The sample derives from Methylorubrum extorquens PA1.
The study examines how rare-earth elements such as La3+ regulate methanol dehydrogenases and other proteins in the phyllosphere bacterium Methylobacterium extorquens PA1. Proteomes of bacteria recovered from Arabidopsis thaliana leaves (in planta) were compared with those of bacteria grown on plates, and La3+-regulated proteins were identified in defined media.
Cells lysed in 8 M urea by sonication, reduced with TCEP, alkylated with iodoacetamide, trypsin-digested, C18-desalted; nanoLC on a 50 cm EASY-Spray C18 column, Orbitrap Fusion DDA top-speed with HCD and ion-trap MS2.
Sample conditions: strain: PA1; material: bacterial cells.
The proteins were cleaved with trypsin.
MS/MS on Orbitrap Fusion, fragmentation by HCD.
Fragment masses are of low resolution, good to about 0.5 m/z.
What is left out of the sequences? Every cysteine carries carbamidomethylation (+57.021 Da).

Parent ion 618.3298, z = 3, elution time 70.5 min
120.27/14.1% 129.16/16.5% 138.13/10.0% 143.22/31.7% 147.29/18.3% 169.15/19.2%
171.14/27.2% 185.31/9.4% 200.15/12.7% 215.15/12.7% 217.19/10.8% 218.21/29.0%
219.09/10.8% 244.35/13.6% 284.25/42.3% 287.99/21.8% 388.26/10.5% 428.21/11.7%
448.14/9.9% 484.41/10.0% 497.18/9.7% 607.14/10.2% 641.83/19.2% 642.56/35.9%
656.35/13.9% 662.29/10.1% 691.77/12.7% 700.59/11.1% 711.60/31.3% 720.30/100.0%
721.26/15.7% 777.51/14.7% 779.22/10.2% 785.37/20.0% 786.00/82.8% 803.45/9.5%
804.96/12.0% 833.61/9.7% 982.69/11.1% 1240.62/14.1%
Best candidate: GLIMGVANDHSIAWGIAK [secure, 99%]
Modifications: none | Molecular formula: C83H133N23O23S | Theoretical neutral mass: 1851.9665 Da | Precursor mass error: +0.6 ppm | Intensity explained: 47% | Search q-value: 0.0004 | Measured neutral mass: 1851.968 Da | Residues the ladder does not order: G1-L2, A7-D9, H10-A13, G15-I16
Explained peaks: 720.30 is y14++; 284.25 is b3; 143.22 is a2; 218.21 is y2; 171.14 is b2; 287.99 is y5++; 785.37 is y15++; 641.83 is y12++; 147.29 is y1; 129.16 is y1-H2O; 200.15 is y2-H2O; 691.77 is y13++; 982.69 is y9; 388.26 is y4